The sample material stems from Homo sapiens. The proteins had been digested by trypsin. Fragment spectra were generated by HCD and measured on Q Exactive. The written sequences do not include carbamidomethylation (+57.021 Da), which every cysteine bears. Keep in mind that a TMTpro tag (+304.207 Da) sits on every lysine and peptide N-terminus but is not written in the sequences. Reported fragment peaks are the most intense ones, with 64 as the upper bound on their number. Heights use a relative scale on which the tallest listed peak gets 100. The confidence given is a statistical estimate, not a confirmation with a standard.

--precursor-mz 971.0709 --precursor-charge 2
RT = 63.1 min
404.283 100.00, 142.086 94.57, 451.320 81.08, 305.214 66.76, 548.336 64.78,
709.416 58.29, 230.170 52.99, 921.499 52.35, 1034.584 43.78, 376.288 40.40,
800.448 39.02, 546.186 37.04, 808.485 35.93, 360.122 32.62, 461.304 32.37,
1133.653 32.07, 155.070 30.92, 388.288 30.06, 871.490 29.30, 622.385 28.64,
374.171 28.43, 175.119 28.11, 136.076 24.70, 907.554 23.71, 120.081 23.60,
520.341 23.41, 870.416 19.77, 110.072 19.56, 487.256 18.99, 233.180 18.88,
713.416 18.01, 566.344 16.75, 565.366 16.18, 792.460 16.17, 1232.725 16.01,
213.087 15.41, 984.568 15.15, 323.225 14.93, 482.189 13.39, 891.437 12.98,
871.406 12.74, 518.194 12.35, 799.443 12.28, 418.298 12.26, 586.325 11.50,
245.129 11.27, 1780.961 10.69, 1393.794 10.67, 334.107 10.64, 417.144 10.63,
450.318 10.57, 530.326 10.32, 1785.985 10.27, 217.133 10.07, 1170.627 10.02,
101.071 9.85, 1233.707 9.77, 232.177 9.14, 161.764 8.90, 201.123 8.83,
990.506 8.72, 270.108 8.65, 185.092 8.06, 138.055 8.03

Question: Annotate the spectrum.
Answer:
451.32	y1 +K
565.37	y2 +N
622.39	y3 +G
709.42	y4 +S
808.49	y5 +V
907.55	y6 +V
1393.79	y10
404.28	b1 +V
461.30	b2 +G
548.34	b3 +S
792.46	b5 +PF
921.50	b6 +E
1034.58	b7 +L
1133.65	b8 +V
1232.73	b9 +V
530.33	b3-H2O
376.29	a1
520.34	a3
185.09	int SP
217.13	int PF-CO
245.13	int PF
374.17	int PFE
487.26	int PFEL
586.33	int PFELV
120.08	imm(F)
305.21	tag ion

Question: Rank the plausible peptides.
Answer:
1) VGSPFELVVSGNK (0.99)

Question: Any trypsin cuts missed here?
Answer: No, none.

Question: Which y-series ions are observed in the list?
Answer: y1, y2, y3, y4, y5, y6 and y10.

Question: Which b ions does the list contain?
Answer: b1, b2, b3, b5, b6, b7, b8 and b9.